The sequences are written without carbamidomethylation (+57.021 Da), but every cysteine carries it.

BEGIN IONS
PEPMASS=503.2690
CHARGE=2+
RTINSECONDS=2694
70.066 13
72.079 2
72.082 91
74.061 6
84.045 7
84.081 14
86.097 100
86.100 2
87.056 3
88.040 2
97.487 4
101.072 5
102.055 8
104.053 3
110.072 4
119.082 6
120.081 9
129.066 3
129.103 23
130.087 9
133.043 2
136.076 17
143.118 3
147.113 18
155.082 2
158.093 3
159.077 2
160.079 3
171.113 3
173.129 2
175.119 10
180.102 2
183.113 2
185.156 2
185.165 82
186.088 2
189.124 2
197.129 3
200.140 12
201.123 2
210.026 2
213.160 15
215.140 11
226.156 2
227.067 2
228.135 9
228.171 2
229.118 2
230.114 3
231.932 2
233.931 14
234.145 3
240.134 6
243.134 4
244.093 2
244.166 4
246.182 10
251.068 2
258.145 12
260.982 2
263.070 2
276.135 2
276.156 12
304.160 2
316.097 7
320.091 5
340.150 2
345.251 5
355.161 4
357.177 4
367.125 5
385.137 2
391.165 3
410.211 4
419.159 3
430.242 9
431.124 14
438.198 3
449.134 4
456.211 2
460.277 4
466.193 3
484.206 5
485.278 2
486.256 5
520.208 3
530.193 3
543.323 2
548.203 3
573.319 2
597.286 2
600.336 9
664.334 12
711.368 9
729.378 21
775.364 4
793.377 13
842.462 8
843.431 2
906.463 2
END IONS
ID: VLEGM(ox)DVVK
Chance of being right: 85%
Could also be: VIEGM(ox)DVVK [10%]
Chemical formula: C43H76N10O15S
Share of listed intensity explained: 62%
Cleavages seen: 8 of 8
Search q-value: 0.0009
Peak annotations (top candidate):
72.082: imm. V
84.045: imm. E-H2O
84.081: imm. K-NH3
86.097: imm. L/I
88.040: imm. D
102.055: imm. E
104.053: imm. M
129.103: y1-H2O
130.087: y1-NH3
147.113: y1
185.165: a2
213.160: b2
215.140: internal LE-CO
228.171: y2-H2O
243.134: internal LE
246.182: y2
263.070: internal M(ox)D
304.160: y5++
320.091: internal GM(ox)D
345.251: y3
419.159: internal GM(ox)DV
449.134: internal EGM(ox)D
460.277: y4
597.286: b6-CH4SO
600.336: y6-CH4SO
664.334: y6
729.378: y7-CH4SO
775.364: y7-H2O
793.377: y7
842.462: y8-CH4SO
906.463: y8

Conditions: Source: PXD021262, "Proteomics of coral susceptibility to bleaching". Sample details: organism: Montipora capitata; material: coral tissue and skeletal matrix. Digestion: trypsin. Fragmentation: HCD; instrument: Q Exactive.